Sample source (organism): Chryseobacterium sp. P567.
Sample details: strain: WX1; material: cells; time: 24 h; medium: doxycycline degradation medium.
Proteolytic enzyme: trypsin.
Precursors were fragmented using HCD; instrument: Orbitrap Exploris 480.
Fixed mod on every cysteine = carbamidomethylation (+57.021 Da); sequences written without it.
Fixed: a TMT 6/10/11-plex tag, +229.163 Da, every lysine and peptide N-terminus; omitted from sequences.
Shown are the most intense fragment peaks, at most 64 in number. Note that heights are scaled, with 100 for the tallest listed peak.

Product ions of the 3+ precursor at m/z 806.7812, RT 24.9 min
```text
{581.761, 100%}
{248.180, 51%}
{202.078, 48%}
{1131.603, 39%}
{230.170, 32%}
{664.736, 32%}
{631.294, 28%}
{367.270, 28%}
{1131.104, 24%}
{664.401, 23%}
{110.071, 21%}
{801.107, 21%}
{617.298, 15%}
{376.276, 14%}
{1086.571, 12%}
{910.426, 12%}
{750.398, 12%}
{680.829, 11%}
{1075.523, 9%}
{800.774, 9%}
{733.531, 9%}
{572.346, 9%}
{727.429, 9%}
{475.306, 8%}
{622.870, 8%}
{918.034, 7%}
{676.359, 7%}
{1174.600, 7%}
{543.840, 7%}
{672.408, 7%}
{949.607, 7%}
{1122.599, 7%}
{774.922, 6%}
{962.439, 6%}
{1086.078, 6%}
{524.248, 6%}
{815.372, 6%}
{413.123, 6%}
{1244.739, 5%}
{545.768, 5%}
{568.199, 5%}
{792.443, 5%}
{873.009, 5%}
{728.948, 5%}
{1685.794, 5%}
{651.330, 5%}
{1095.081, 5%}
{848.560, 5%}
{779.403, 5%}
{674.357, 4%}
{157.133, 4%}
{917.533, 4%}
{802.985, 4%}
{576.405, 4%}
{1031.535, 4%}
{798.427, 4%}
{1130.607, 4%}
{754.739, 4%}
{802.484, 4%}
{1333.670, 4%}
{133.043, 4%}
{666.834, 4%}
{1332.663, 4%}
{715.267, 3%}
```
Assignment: QSN[Ammonia-loss]DGTFLVTGHTDKK (0.40) / Q[Ammonia-loss]SNDGTFLVTGHTDKK (0.30)
The site of the modification is ambiguous.
Fragment matches (best match):
immonium H	110.071
intact tag	230.170
y2 2+	367.270
y1	376.276
y4 2+	475.306
y5 2+	543.840
y6 2+	572.346
y7 2+	622.870
y8 2+	672.408
y9 2+	728.948
y2	733.531
p-H2O 3+	800.774
p-NH3 3+	801.107
y10 2+	802.484
y10 2+ isotope	802.985
b6	815.372
y3	848.560
y12-NH3 2+	873.009
y4	949.607
b7	962.439
b8	1075.523
b9	1174.600
y7	1244.739
b11	1332.663
b11 isotope	1333.670
b14	1685.794